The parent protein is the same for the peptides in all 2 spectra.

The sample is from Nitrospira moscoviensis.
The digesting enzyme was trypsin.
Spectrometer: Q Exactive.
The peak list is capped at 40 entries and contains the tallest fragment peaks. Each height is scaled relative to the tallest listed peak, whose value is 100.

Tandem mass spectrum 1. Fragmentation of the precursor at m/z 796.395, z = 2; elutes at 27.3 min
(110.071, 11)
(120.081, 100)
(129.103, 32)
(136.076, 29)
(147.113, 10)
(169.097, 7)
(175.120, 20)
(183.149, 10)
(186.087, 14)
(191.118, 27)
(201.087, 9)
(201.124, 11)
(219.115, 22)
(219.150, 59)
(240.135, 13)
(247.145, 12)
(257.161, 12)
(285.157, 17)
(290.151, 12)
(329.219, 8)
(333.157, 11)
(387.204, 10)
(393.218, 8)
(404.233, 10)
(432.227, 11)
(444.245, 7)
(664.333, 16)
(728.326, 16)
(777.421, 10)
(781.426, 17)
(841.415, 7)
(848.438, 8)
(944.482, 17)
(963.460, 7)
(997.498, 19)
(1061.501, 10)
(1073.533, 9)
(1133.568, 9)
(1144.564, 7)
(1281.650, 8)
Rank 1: FVGGAVGYLGYDM[+15.9949]VK, 99%
Fragment annotation: 120.081 imm F, 129.103 y1-H2O+, 136.076 imm Y, 147.113 y1+, 186.087 internal GGA, 219.150 a2+, 247.145 b2+, 285.157 internal VGGA, 329.219 y3-CH4SO+, 393.218 y3+, 404.233 a5+, 432.227 b5+, 444.245 y4-CH4SO+, 664.333 y6-CH4SO+, 728.326 y6+, 777.421 y7-CH4SO+, 841.415 y7+, 997.498 y9-CH4SO+, 1061.501 y9+, 1281.650 y13-CH4SO+

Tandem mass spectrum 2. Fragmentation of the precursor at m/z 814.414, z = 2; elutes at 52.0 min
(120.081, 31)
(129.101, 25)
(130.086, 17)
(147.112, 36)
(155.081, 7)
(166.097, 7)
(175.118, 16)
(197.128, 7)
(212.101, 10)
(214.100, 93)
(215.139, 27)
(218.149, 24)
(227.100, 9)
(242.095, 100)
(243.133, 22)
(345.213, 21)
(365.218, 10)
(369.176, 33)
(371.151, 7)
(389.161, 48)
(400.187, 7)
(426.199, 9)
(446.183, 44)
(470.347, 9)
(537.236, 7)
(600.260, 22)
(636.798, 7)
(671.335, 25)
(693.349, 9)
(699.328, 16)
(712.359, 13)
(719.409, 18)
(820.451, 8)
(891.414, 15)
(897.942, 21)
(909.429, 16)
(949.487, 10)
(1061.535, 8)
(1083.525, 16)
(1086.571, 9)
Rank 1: EILADHETPVSAFAK, 99%
Fragment annotation: 120.081 imm F, 129.101 y1-H2O+, 130.086 y1-NH3+, 147.112 y1+, 215.139 a2+, 218.149 y2+, 243.133 b2+, 365.218 y3+, 693.349 y13++, 719.409 y7+, 820.451 y8+, 891.414 b8-H2O+, 909.429 b8+, 949.487 y9+, 1086.571 y10+

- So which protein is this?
  Anthranilate synthase component 1 (trpE, A0A0K2GCN8).

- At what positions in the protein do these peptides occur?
  EILADHETPVSAFAK (28-42), FVGGAVGYLGYDMVK (121-135).

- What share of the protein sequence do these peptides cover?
  In residues: 30 of 498, or 6%.